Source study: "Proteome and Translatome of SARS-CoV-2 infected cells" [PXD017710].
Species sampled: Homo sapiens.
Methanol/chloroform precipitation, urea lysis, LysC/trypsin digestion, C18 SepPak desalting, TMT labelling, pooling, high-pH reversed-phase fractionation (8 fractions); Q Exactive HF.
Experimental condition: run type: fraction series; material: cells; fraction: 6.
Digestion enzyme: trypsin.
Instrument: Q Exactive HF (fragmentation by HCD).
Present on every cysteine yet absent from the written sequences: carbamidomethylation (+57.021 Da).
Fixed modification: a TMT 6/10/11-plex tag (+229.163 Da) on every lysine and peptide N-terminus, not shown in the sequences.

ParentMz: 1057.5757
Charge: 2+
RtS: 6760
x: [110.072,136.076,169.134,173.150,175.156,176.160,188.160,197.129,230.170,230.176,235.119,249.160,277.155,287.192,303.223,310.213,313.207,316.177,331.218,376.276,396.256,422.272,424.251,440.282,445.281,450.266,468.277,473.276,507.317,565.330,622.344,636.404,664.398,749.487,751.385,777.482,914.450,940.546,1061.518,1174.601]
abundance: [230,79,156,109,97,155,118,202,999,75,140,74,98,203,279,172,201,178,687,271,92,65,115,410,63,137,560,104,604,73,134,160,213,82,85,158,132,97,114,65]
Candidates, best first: {"THPVLYLFYEDMK": "confident"}
Modifications: only the fixed ones
Calculated mass: 2113.1324 Da
Mass error: +2.1 ppm
Explained intensity: 82%
Bonds covered: 12 of 12
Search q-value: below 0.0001
Neutral mass: 2113.137 Da
Stretches of unproven order: none
Identified fragments: {"intact tag": 230.17, "b1": 331.22, "y2": 507.32, "b2": 468.28, "a2": 440.28, "a1": 303.22, "y1": 376.28, "Imm-H": 110.07, "b4": 664.40, "internal PV": 197.13, "internal PVL": 310.21, "a4": 636.40, "b5": 777.48, "internal PV-28": 169.13, "internal HP": 235.12, "b2-18": 450.27, "y3": 622.34, "y5": 914.45, "y6": 1061.52, "internal PVLY": 473.28, "internal LY": 277.16, "b6": 940.55, "y4": 751.39, "a5": 749.49, "Imm-Y": 136.08, "internal LY-28": 249.16, "b3": 565.33, "y7": 1174.60}